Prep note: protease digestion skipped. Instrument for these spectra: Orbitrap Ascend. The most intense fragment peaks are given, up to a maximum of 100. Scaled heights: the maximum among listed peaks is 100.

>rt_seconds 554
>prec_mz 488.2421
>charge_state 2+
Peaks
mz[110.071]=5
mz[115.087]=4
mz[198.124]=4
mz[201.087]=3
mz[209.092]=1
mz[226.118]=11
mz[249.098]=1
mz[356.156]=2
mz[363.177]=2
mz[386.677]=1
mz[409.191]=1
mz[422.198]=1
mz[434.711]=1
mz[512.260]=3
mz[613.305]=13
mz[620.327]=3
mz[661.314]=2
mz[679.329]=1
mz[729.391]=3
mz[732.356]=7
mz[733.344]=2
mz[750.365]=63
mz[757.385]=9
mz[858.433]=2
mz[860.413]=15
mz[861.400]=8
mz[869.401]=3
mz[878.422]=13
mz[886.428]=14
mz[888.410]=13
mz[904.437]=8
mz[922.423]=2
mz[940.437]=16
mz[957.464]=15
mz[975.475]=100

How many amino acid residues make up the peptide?
8 residues.

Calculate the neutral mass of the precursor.
974.470 Da, which is the difference m/z − 1.00728 multiplied by 2.

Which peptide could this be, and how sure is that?
1. PQHTRHEA (high)

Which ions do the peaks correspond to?
* 975.475 = prec+
* 750.365 = y6+
* 860.413 = y7-H2O+
* 886.428 = b7+
* 878.422 = y7+
* 613.305 = y5+
* 226.118 = b2+
* 757.385 = b6+
* 861.400 = y7-NH3+
* 732.356 = y6-H2O+
* 110.071 = immonium H
* 198.124 = a2+
* 201.087 = y2-H2O+
* 869.401 = b7-NH3+
* 512.260 = y4+
* 620.327 = b5+
* 729.391 = a6+
* 356.156 = y3+
* 858.433 = a7+
* 733.344 = y6-NH3+
* 363.177 = b3+
* 434.711 = b7-H2O++
* 209.092 = b2-NH3+

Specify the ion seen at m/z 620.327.
The ion b5+ accounts for m/z 620.327: the first 5 residues (PQHTR), charge 1+.